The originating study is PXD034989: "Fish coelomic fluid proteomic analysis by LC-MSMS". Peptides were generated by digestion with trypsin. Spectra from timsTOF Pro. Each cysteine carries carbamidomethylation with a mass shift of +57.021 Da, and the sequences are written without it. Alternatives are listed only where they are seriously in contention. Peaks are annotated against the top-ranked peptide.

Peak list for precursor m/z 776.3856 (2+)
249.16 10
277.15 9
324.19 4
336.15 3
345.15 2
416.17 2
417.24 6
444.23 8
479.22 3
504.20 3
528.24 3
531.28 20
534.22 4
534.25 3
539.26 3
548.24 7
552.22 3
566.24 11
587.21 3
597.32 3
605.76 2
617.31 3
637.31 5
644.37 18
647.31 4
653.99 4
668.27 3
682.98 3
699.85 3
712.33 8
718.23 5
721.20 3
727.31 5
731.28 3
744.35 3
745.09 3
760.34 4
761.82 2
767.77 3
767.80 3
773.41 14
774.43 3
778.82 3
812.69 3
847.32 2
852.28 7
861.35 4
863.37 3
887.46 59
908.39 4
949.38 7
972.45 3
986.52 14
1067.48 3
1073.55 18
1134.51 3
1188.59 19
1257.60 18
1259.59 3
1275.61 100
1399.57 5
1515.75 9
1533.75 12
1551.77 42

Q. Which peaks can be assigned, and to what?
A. y3 +LER (417.24) | y4 +N (531.28) | y5 +L (644.37) | y6 +E (773.41) | y7 +N (887.46) | y7++ (444.23) | y8 +V (986.52) | y9 +S (1073.55) | y10 +D (1188.59) | y11 +S (1275.61) | b2 +YI (277.15) | b5 +SDS (566.24) | b8 +VNE (908.39) | y11-H2O (1257.60) | b5-H2O (548.24) | b6-H2O (647.31) | a2 (249.16) | int(DSVN) (416.17)

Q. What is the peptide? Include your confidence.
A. YISDSVNELNLER (99%)

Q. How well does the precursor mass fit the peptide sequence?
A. With a calculated m/z of 776.3861, the error comes to -0.6 ppm.

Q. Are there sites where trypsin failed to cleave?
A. No site was missed.